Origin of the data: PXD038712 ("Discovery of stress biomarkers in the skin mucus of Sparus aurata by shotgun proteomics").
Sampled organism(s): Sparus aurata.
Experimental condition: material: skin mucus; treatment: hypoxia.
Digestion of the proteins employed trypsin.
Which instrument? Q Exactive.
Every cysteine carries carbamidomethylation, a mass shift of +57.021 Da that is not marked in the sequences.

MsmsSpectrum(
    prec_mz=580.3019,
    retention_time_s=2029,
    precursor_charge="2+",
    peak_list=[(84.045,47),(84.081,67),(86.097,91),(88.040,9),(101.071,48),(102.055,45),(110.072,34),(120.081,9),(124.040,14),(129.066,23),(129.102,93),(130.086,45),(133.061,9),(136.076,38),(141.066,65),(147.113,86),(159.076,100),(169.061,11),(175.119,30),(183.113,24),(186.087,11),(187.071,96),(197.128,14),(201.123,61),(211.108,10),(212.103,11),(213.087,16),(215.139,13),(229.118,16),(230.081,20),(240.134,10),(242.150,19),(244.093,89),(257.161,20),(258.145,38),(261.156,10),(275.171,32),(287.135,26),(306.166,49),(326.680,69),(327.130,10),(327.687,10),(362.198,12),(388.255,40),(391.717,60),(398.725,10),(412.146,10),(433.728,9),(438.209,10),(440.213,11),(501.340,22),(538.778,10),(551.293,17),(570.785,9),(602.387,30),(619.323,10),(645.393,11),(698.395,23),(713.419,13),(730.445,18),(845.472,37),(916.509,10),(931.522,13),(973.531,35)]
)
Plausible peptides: {"GEGADQTLLQK": "99%"}
Modified residues: none; Elemental formula: C48H82N14O19; Error: +1.0 ppm; Explained intensity: 61%; Source protein: Osteoclast-stimulating factor 1 (myo1eb, A0A671UE07); Taxon: Sparus aurata
Annotation:
- 147.113: y1
- 275.171: y2
- 388.255: y3
- 501.340: y4
- 602.387: y5
- 730.445: y6
- 845.472: y7
- 916.509: y8
- 973.531: y9
- 187.071: b2
- 244.093: b3
- 129.102: y1-18
- 130.086: y1-17
- 257.161: y2-18
- 258.145: y2-17
- 713.419: y6-17
- 169.061: b2-18
- 412.146: b5-18
- 159.076: a2
- 129.066: internal-GA
- 197.128: internal-TL-18
- 215.139: internal-TL
- 242.150: internal-LQ
- 84.045: imm(E-18)
- 84.081: imm(K-17)
- 86.097: imm(L/I)
- 88.040: imm(D)
- 101.071: imm(Q)
- 102.055: imm(E)